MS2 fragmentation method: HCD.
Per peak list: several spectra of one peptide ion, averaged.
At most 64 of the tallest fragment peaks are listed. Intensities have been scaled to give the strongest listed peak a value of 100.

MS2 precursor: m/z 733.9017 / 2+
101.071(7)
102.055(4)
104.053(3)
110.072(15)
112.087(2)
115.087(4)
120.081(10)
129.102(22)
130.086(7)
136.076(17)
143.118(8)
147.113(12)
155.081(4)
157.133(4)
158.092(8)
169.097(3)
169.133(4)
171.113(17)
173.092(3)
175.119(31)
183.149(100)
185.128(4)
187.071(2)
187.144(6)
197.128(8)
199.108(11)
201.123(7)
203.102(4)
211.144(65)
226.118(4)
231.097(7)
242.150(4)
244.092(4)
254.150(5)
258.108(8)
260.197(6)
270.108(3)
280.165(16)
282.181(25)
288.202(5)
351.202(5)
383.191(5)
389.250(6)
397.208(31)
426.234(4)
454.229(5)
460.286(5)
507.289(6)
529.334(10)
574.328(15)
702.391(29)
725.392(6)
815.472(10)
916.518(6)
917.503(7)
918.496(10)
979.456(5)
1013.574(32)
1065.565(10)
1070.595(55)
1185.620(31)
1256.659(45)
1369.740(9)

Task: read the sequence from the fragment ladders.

Neutral precursor mass: 1465.789 Da, from m/z 733.9017 at charge 2+.

Reading the y ions from the C-terminus, with water plus a proton (19.018) as the start:
y1 175.119: +156.101 = R
y2 288.202: +113.083 = L/I
y3 389.250: +101.048 = T
y4 460.286: +71.036 = A
y5 574.328: +114.042 = N
y6 702.391: +128.063 = Q
y7 815.472: +113.081 = L/I
y8 916.518: +101.046 = T
y9 1013.574: +97.056 = P
y10 1070.595: +57.021 = G
y11 1185.620: +115.025 = D
y12 1256.659: +71.039 = A
y13 1369.740: +113.081 = L/I
Last y -> MH+ (whole peptide): 97.06 = P

Series: b; read from: N-terminus; start: a proton (1.007):
b2 211.144: +210.137 = possibly L/I + P
b3 282.181: +71.037 = A
b4 397.208: +115.027 = D
b5 454.229: +57.021 = G

Sequence matched: PLADGPTIQNATLR (theoretical mass 1465.789 Da). Telling L from I takes more than these masses.

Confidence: very strong
Fragment ions:
183.149 → a2
211.144 → b2
1070.595 → y10
1256.659 → y12
1013.574 → y9
397.208 → b4
1185.620 → y11
175.119 → y1
702.391 → y6
282.181 → b3
171.113 → internal PT-CO
574.328 → y5
199.108 → internal PT
815.472 → y7
1369.740 → y13
158.092 → y1-NH3
101.071 → Q immonium
389.250 → y3
916.518 → y8
725.392 → prec-NH3++
507.289 → y9++
288.202 → y2
460.286 → y4
454.229 → b5
157.133 → internal LA-CO
426.234 → a5
155.081 → internal GP
242.150 → internal IQ
185.128 → internal LA
244.092 → internal ADG
270.108 → internal DGP
173.092 → internal AT
187.071 → internal AD
112.087 → R-NH3 immonium